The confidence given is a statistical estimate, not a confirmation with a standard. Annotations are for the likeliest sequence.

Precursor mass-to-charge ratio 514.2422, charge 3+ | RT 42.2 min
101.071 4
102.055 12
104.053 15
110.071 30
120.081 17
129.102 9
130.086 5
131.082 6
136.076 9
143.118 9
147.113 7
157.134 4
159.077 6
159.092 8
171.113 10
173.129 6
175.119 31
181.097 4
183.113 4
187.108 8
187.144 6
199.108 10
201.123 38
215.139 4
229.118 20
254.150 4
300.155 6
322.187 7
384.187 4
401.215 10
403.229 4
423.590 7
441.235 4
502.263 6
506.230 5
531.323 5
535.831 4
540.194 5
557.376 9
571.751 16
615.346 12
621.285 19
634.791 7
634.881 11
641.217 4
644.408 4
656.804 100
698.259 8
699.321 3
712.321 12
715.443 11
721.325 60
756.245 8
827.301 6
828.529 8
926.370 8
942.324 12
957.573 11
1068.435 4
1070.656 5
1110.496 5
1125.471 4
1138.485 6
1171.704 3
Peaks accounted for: 175.119 (y1 +R) | 401.215 (y3 +PE) | 502.263 (y4 +T) | 615.346 (y5 +I) | 506.230 (y9++) | 571.751 (y10++ +M) | 621.285 (y11++ +V) | 656.804 (y12++ +A) | 721.325 (y13++ +E) | 229.118 (b2 +VE) | 300.155 (b3 +A) | 926.370 (b9) | 384.187 (y3-NH3) | 1125.471 (y10-NH3) | 712.321 (y13-H2O++) | 201.123 (a2) | 143.118 (int(AV-CO)) | 171.113 (int(AV)) | 181.097 (int(TP-H2O)) | 187.144 (int(IT-CO)) | 199.108 (int(TP)) | 215.139 (int(IT)) | 441.235 (int(ITPE)) | 102.055 (E immonium) | 104.053 (M immonium)
Rank 1: VEAVMAGMDITPER with a sodium ion in place of a proton (+21.982 Da) (unlocalised) (confidence 0.90)
Neutral mass: 1539.705 Da

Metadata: Digestion protease: trypsin. Which fragmentation method? HCD.